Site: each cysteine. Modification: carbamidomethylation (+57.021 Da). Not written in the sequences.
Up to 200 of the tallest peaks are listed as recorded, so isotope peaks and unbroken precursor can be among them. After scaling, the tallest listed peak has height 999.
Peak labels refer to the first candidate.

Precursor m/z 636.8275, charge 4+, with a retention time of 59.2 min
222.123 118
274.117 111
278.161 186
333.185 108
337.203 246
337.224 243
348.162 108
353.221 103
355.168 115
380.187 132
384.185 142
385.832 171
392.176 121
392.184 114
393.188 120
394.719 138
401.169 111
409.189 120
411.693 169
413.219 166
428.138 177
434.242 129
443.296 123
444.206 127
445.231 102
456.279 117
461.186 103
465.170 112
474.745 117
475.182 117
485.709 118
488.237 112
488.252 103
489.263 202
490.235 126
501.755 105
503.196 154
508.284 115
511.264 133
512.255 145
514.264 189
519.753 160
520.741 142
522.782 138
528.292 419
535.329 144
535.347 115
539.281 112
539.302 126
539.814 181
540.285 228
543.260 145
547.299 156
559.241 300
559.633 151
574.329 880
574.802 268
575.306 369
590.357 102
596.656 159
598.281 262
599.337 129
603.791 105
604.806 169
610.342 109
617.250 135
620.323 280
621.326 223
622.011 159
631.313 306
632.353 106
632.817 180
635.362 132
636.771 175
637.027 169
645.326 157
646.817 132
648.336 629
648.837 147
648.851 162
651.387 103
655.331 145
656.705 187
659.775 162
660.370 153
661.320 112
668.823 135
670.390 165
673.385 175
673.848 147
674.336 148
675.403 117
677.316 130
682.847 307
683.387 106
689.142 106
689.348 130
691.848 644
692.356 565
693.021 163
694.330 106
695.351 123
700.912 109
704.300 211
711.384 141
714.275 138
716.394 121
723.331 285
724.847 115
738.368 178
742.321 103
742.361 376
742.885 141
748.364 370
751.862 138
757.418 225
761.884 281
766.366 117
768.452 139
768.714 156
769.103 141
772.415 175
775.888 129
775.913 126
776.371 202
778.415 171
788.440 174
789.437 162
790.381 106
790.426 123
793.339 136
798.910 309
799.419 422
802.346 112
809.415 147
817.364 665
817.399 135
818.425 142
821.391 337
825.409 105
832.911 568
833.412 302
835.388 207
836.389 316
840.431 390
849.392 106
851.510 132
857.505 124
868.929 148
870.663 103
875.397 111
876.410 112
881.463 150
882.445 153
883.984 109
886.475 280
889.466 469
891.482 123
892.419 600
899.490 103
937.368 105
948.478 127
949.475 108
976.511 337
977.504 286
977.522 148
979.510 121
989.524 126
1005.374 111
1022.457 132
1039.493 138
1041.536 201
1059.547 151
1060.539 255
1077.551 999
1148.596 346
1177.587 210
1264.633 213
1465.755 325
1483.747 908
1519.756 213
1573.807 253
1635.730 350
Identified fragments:
1077.551 y10
1483.747 y14
574.329 y5
817.364 b8-18
691.848 y13^2
648.336 y12^2
692.356 y13^2+i
889.466 y8
742.361 y14^2
748.364 b7
575.306 y11^2+i
1148.596 y11
976.511 y9
1465.755 y14-18
798.910 y15^2
682.847 y13-18^2
574.802 y11^2
1060.539 y10-17
337.203 y6^2
835.388 b8
1041.536 y20^2
788.440 y7
789.437 y7+i
1059.547 y10-18
977.522 y9+i
648.837 y12^2+i
394.719 y7^2
617.250 b6-18
948.478 b9
392.184 b3
539.281 y10^2
949.475 b9+i
Candidates:
1. IYDAN(deam)GLSLLTSFATSTDVAEAKR 0.90
Modified residues: deamidation on N5 | Precursor error: +2.1 ppm | Intensity explained: 31% | Backbone bonds with an ion: 15 of 23 | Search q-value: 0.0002 | Observed mass: 2543.281 Da | Order not fixed by the main ion series: I1-D3, N5-L7, A20-R24

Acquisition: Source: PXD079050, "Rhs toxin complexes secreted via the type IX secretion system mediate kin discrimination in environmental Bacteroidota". Organism of origin: Chryseobacterium nematophagum. Conditions of this sample: material: culture supernatant (secreted proteins); time: overnight culture; extract: TCA precipitation. The digest was prepared with trypsin. Note that the instrument was timsTOF HT.